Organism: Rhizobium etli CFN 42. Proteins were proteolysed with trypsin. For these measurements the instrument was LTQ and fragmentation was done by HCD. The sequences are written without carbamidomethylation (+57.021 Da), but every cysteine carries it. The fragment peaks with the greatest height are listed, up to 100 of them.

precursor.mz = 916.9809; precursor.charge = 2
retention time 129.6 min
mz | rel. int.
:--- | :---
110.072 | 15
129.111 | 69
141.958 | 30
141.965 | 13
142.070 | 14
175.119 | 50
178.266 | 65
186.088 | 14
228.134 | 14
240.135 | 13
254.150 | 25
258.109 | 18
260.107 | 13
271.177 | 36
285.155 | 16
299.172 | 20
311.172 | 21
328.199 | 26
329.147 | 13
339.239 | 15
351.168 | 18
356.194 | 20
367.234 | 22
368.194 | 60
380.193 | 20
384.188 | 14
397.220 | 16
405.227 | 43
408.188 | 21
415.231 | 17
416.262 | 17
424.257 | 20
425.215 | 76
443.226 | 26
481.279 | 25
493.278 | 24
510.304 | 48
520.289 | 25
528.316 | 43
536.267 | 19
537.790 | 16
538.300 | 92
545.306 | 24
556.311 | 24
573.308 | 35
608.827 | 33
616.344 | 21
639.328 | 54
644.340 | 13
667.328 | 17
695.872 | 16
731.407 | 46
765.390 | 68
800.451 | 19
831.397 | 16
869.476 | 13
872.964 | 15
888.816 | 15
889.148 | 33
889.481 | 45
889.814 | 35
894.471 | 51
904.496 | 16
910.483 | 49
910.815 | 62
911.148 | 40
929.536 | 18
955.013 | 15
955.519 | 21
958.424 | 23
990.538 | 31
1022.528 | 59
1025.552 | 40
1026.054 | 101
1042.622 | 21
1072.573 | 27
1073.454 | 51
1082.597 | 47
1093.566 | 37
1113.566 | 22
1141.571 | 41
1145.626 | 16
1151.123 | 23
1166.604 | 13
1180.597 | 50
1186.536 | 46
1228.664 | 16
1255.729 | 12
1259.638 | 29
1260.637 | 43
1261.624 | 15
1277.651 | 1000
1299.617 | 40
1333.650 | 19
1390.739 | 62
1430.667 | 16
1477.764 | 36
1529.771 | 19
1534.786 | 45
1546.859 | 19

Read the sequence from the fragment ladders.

With m/z 916.9809 and charge 2+, the precursor has a neutral mass of 1831.947 Da.

y ladder from the C-terminus, baseline water + proton = 19.018:
y1 175.119: +156.101 = R
y3 416.262: +241.143 = possibly L/I + Q (order not shown)
y4 545.306: +129.044 = E
y6 731.407: +186.101 = possibly S + V (order not shown)
y7 894.471: +163.064 = Y
y8 1022.528: +128.057 = Q
y9 1093.566: +71.038 = A
y10 1180.597: +87.031 = S
y11 1277.651: +97.054 = P
y12 1390.739: +113.088 = L/I
y13 1477.764: +87.025 = S
y14 1534.786: +57.022 = G
MH+ exceeds the last y ion by 298.17, corresponding to a gap, left open

b series, N-terminal end first, starting from the mass of a proton (1.007):
b? 186.088: +185.081 = possibly A + N, or G + Q (order not shown)
b? 299.172: +113.084 = L/I
b? 356.194: +57.022 = G
b? 443.226: +87.032 = S
b? 556.311: +113.085 = L/I

Together the steps give <185.081>LGSLPSAQY<186.101>E<241.143>R, with each open stretch written as its mass. Leu and Ile weigh the same, so both are written L.

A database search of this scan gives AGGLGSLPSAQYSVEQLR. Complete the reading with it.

Gap 185.081 -> AGG (185.080)
Gap 186.101 -> SV (186.100)
Gap 241.143 -> QL (241.143)
Calculated mass 1831.943 Da; observed 1831.947 Da.

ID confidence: 99%
Fragment assignments: 175.12 y1; 416.26 y3; 545.31 y4; 731.41 y6; 894.47 y7; 1022.53 y8; 1093.57 y9; 1180.60 y10; 1277.65 y11; 639.33 y11^2; 1390.74 y12; 695.87 y12^2; 1477.76 y13; 1534.79 y14; 186.09 b3; 299.17 b4; 356.19 b5; 443.23 b6; 556.31 b7; 271.18 y2-NH3; 1259.64 y11-H2O; 425.22 b6-H2O; 538.30 b7-H2O; 328.20 a5; 415.23 a6; 528.32 a7; 228.13 int GGL; 258.11 int EQ; 285.16 int GGLG; 384.19 int PSAQ; 1260.64 y11-H2O M+1